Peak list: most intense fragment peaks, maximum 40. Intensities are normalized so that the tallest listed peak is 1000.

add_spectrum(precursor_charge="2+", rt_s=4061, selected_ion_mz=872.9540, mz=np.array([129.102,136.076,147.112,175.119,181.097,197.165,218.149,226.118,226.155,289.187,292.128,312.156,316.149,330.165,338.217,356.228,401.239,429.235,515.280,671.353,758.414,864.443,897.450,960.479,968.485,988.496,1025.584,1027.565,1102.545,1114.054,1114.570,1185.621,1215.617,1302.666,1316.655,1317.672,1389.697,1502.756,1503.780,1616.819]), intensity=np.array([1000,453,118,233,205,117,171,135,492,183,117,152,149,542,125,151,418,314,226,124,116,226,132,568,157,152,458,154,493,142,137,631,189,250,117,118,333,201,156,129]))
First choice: KNLSSINTELQDVQR (prob. 90%)
Calculated monoisotopic mass: 1743.9115 Da | Mass error: -10.4 ppm | Backbone bonds with an ion: 9 of 14 | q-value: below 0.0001
Ions assigned:
175.119	y1
226.118	b2-NH3
338.217	b3-H2O
356.228	b3
401.239	int LSSI
758.414	y6
864.443	parent-NH3 2+
988.496	y8
1102.545	y9
1215.617	y10
1302.666	y11
1389.697	y12
1502.756	y13
1616.819	y14

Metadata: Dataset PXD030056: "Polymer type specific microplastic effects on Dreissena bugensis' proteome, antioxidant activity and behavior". Taxonomy: Dreissena rostriformis bugensis. Conditions of this sample: material: digestive gland. The protease used was trypsin. Instrument of acquisition: Q Exactive HF-X.